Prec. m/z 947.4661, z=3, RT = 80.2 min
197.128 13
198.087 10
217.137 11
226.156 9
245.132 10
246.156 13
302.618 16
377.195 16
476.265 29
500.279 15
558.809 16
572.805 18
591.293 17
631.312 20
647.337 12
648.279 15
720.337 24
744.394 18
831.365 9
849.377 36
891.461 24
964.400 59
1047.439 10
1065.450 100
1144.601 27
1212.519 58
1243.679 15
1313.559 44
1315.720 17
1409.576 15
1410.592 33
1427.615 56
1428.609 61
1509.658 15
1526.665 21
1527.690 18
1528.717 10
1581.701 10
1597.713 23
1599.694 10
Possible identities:
#1 LMKEEIFGPVVAVNTFTDEEDVMAR | confident
PTMs: none; Calculated monoisotopic mass: 2839.3772 Da; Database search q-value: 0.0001; Source protein: aldehyde dehydrogenase (NAD(+)) (ASPBRDRAFT_33923, A0A1L9U790); Location: 388-412; Taxon: Aspergillus brasiliensis; Residues whose order the peaks leave open: L1-M2, K3-E5, G8-V10, A24-R25
Fragment annotation:
  1065.450 y9
  1428.609 y12 13C
  964.400 y8
  1212.519 y10
  1427.615 y12
  1313.559 y11
  849.377 y7
  1410.592 y12-NH3
  476.265 y4
  1144.601 b10
  891.461 b7
  720.337 y6
  1597.713 y14
  1526.665 y13
  631.312 b5
  572.805 b10++
  744.394 b6
  591.293 y5
  377.195 y3
  648.279 y11-H2O++
  1509.658 y13-NH3
  1243.679 b11
  246.156 y2
  197.128 internal-PV
  217.137 a2
  245.132 b2
  1047.439 y9-H2O
  831.365 y7-H2O

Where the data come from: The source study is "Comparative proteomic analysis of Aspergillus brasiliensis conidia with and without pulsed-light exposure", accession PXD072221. The sample is from Aspergillus brasiliensis CBS 101740. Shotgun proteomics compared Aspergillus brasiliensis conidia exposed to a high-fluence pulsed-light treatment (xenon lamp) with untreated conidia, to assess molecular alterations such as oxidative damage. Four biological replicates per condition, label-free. Sample details: strain: CBS 101740; material: conidia; treatment: untreated control; dose: 0 J/cm2. The enzyme used for digestion was trypsin. Note that the instrument was Q Exactive HF.